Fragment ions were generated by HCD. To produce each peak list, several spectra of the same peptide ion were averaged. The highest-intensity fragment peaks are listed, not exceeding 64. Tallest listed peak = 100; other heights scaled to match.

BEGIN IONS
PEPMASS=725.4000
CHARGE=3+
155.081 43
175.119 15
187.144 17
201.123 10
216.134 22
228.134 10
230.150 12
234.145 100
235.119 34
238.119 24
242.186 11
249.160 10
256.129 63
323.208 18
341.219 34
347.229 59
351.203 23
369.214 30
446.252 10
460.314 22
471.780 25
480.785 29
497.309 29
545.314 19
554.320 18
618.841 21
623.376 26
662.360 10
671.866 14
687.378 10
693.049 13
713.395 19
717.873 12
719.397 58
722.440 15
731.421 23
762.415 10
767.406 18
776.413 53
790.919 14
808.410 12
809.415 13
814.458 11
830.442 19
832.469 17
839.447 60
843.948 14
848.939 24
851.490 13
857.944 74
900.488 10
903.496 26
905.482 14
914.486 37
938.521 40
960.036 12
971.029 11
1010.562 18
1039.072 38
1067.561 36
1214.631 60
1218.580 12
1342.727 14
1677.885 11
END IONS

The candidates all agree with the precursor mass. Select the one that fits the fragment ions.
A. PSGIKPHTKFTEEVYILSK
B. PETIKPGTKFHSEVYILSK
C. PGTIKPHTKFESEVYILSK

C
Matches (b and y ions) = 12 for A, 14 for B and 33 for C.

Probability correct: 99%
Peak labels:
155.08 → b2
201.12 → int(LS)
216.13 → y2-H2O
228.13 → a3
230.15 → int(TK)
234.15 → y2
235.12 → int(PH)
238.12 → b3-H2O
242.19 → int(IK)
249.16 → b5++
256.13 → b3
341.22 → a4
347.23 → y3
351.20 → b4-H2O
369.21 → b4
460.31 → y4
471.78 → b9-H2O++
480.79 → b9++
497.31 → b5
545.31 → b10-H2O++
554.32 → b10++
618.84 → b11++
623.38 → y5
662.36 → b12++
671.87 → y11++
693.05 → y18+++
717.87 → b13-H2O++
719.40 → p-H2O+++
722.44 → y6
731.42 → b7
767.41 → b14-H2O++
776.41 → b14++
790.92 → y13++
814.46 → b8-H2O
830.44 → y14-H2O++
832.47 → b8
839.45 → y14++
848.94 → b15-H2O++
851.49 → y7
857.94 → b15++
903.50 → y15++
905.48 → b16-H2O++
914.49 → b16++
938.52 → y8
960.04 → y16++
971.03 → b17++
1010.56 → y17++
1039.07 → y18++
1067.56 → y9
1214.63 → y10
1342.73 → y11
1677.89 → y14